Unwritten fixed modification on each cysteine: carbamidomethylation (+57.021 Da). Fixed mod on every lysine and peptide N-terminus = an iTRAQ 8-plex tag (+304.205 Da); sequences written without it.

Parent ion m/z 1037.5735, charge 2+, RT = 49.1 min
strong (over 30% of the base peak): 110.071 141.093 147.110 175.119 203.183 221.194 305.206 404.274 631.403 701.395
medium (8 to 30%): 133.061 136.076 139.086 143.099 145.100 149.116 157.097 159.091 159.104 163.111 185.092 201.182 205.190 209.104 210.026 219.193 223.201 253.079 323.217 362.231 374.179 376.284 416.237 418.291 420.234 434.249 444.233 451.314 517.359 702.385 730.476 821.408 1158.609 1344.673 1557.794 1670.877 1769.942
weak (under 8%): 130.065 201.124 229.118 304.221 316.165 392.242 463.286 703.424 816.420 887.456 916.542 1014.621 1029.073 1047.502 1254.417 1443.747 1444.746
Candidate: VLNVGEGTIADGQLLDR, 0.99
Modifications: only the fixed ones
Formula: C82[13C]7H152N25[15N]O30
Bond coverage: 9 of 16
Taxon: Penaeus vannamei
Termini: one end was not made by the enzyme
Order taken from the database: G5-E6, G7-I9, G12-D16
Assigned peaks: 175.119 -> y1; 376.284 -> a1; 404.274 -> b1; 444.233 -> y8^2; 517.359 -> b2; 631.403 -> b3; 701.395 -> y6; 730.476 -> b4; 816.420 -> y7; 887.456 -> y8; 916.542 -> b6; 1029.073 -> precursor-NH3^2; 1158.609 -> y11; 1344.673 -> y13; 1443.747 -> y14; 1444.746 -> y14+i; 1557.794 -> y15; 1670.877 -> y16

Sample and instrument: The sample under study is from Penaeus vannamei. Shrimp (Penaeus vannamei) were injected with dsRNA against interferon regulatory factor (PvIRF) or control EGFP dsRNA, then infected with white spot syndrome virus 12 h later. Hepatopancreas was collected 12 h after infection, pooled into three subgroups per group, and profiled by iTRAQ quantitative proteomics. Conditions of this sample: material: hepatopancreas; treatment: white spot syndrome virus infection; time: 12 h post infection. Cleavage enzyme: trypsin. The measurements were made on Q Exactive HF.